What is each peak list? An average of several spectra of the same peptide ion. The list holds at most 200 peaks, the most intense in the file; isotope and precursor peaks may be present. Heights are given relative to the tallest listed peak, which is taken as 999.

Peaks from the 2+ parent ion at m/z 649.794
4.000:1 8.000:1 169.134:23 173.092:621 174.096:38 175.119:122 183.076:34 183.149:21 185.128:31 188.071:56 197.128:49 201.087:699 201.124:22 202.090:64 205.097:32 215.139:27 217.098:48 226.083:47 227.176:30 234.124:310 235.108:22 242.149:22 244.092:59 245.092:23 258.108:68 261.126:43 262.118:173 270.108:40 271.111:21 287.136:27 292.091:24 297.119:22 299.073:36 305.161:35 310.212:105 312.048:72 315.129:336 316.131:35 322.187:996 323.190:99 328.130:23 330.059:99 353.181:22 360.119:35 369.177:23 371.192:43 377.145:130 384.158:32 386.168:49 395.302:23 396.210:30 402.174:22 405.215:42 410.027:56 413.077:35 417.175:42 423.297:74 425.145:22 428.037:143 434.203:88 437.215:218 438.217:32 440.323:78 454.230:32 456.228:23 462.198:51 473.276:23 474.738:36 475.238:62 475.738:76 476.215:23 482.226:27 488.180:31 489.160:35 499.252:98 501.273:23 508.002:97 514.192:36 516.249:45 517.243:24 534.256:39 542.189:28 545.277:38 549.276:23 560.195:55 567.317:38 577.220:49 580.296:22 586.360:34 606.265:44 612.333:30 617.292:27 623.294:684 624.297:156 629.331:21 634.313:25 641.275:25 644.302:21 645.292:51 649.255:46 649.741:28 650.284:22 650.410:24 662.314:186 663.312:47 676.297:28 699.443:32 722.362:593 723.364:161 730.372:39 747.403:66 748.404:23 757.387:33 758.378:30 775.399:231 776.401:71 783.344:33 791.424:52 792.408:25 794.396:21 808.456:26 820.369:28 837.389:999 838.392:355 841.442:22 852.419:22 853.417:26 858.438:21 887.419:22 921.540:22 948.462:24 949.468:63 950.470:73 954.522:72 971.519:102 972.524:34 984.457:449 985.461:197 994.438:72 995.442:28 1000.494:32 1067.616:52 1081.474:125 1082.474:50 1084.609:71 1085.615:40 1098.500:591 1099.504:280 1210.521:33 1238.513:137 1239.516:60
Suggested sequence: AENFDVWDFR (0.99)
Modifications: none
Molecular formula: C60H79N15O18
Monoisotopic mass: 1297.5728 Da
Share of listed intensity explained: 66%
Source protein: Methylglyoxal reductase DkgA (dkgA, Q46857)
Organism: Escherichia coli
Residues whose order the peaks leave open: A1-E2
Ion assignments:
* 837.389 = y6
* 322.187 = y2
* 201.087 = b2
* 623.294 = y4
* 173.092 = a2
* 722.362 = y5
* 1098.500 = y8
* 984.457 = y7
* 838.392 = y6 M+1
* 315.129 = b3
* 234.124 = int. NF-CO
* 1099.504 = y8 M+1
* 437.215 = y3
* 985.461 = y7 M+1
* 262.118 = int. NF
* 723.364 = y5 M+1
* 624.297 = y4 M+1
* 377.145 = int. NFD
* 1081.474 = y8-NH3
* 175.119 = y1
* 323.190 = y2 M+1
* 434.203 = a4
* 202.090 = b2 M+1
* 244.092 = int. EN
* 560.195 = b5-NH3
* 462.198 = b4
* 1082.474 = y8-NH3 M+1
* 577.220 = b5
* 226.083 = int. EN-H2O
* 606.265 = y4-NH3
* 174.096 = a2 M+1
* 316.131 = b3 M+1
* 305.161 = y2-NH3
* 183.076 = b2-H2O
* 1210.521 = y9-NH3
* 438.217 = y3 M+1
* 676.297 = b6
* 820.369 = y6-NH3
* 287.136 = a3
* 641.275 = prec-NH3^2+
* 476.215 = int. NFDV
* 245.092 = int. EN M+1
* 297.119 = b3-H2O

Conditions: The biological source of the sample is Escherichia coli. The fragmentation method was HCD.